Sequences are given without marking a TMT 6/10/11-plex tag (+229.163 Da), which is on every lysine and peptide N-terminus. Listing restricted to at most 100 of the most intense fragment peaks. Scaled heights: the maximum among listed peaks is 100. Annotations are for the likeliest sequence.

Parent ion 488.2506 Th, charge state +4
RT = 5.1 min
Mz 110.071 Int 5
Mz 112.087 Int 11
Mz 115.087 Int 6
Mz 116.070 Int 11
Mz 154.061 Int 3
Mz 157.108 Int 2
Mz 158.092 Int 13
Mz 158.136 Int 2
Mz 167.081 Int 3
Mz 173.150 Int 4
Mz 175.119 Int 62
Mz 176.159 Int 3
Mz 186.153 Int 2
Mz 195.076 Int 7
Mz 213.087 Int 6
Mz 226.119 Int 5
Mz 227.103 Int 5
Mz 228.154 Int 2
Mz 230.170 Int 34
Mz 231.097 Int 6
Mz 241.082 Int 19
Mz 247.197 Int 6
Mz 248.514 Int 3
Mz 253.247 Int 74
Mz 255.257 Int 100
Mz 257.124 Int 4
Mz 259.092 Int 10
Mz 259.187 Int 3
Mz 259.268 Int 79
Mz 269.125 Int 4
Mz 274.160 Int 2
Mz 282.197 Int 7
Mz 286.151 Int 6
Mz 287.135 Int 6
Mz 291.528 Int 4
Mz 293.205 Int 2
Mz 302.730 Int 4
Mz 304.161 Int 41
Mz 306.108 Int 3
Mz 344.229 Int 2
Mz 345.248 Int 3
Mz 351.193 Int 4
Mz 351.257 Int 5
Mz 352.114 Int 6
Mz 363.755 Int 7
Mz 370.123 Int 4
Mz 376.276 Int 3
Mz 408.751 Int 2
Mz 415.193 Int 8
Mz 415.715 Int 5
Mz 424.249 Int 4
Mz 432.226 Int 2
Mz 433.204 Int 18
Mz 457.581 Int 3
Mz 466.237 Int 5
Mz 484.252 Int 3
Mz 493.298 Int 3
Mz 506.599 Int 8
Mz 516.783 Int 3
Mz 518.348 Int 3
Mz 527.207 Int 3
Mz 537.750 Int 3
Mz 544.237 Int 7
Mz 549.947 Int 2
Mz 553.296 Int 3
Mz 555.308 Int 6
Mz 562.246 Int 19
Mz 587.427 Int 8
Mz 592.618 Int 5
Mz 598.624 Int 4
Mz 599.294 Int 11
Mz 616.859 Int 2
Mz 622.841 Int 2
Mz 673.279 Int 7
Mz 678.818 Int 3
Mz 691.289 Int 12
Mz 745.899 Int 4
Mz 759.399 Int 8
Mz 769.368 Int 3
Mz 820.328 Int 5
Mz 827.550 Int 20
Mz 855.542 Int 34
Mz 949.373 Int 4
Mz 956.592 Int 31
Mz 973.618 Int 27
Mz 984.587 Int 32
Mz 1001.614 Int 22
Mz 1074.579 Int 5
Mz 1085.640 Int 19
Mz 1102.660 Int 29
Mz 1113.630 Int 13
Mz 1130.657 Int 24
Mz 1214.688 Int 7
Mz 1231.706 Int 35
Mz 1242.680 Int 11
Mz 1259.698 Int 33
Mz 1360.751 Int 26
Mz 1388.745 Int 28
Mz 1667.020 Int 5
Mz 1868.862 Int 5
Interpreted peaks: 112.087 Imm-R-NH3; 157.108 y1-H2O; 158.092 y1-NH3; 175.119 y1; 230.170 cleaved tag; 248.514 b2^3; 286.151 y2-H2O; 287.135 y2-NH3; 291.528 b3^3; 304.161 y2; 363.755 b2-NH3^2; 415.193 y3-H2O; 433.204 y3; 506.599 b8^3; 544.237 y4-H2O; 562.246 y4; 587.427 b1; 673.279 y5-H2O; 691.289 y5; 759.399 b8^2; 820.328 y6; 855.542 b3-NH3; 949.373 y7; 973.618 a4; 984.587 b4-NH3; 1001.614 b4; 1102.660 a5; 1113.630 b5-NH3; 1130.657 b5; 1231.706 a6; 1242.680 b6-NH3; 1259.698 b6; 1360.751 a7; 1388.745 b7
Best hit: KREEEEEEEER
Posterior probability: 99%
Other possibilities: nothing close
Mass error: -0.5 ppm; Share of listed intensity explained: 51%; Species: Pisum sativum; Observed mass: 1948.973 Da; Residues the ladder does not order: none

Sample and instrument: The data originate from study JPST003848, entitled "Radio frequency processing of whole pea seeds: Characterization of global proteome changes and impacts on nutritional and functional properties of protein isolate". In terms of species, the sample is from Lathyrus oleraceus subsp. oleraceus. Sample details: material: seed protein isolate. Protease: trypsin. The peptides were measured on Q Exactive.